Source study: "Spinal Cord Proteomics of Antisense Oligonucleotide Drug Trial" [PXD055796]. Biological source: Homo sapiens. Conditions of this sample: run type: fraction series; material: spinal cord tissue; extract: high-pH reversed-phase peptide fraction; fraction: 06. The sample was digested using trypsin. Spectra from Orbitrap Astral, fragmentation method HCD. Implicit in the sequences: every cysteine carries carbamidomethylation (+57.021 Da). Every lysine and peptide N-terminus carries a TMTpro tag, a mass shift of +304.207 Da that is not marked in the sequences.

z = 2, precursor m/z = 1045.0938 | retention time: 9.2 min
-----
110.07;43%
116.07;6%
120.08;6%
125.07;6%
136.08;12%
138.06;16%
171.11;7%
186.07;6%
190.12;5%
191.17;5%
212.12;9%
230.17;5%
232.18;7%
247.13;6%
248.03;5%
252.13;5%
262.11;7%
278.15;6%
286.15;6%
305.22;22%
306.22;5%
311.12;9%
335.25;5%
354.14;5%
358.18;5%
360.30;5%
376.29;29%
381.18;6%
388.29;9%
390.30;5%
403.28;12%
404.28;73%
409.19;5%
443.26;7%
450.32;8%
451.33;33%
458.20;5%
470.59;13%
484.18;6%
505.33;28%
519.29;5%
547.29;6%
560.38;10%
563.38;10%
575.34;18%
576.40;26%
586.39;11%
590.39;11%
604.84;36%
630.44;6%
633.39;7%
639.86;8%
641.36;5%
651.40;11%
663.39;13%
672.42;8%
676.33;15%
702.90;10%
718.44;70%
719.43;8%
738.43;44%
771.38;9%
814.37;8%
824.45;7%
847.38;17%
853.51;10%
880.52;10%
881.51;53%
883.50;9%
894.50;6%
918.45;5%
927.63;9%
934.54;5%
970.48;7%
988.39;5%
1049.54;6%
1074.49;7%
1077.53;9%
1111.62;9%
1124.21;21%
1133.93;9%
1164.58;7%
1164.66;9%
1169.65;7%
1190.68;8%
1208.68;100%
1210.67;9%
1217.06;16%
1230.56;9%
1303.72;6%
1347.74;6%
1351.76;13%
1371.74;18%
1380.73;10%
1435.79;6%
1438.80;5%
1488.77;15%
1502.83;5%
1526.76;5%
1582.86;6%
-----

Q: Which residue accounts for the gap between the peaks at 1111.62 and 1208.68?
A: They sit 97.06 apart, and that matches proline (P) (residue mass 97.05).

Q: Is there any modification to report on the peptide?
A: Nope.

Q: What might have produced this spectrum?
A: VTVNYPPYISEAK
Confidence: 0.99

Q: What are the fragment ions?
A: y1 +K (451.33) | y3 +EA (651.40) | y4 +S (738.43) | y7 +PYI (1111.62) | y8 +P (1208.68) | y8^2 (604.84) | y9 +Y (1371.74) | b1 +V (404.28) | b2 +T (505.33) | b4 +VN (718.44) | b5 +Y (881.51) | b9 (1351.76) | b10 +S (1438.80) | y3-18 (633.39) | y8-18 (1190.68) | b3-18 (586.39) | a1 (376.29) | a3 (576.40) | a5 (853.51) | imm(Y) (136.08) | tag ion (305.22)

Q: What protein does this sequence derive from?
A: Neurotrimin (NTM, Q9P121), residues 217 to 229.

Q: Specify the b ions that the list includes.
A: b1, b2, b4, b5, b9 and b10.

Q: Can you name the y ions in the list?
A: y1, y3, y4, y7, y8 and y9.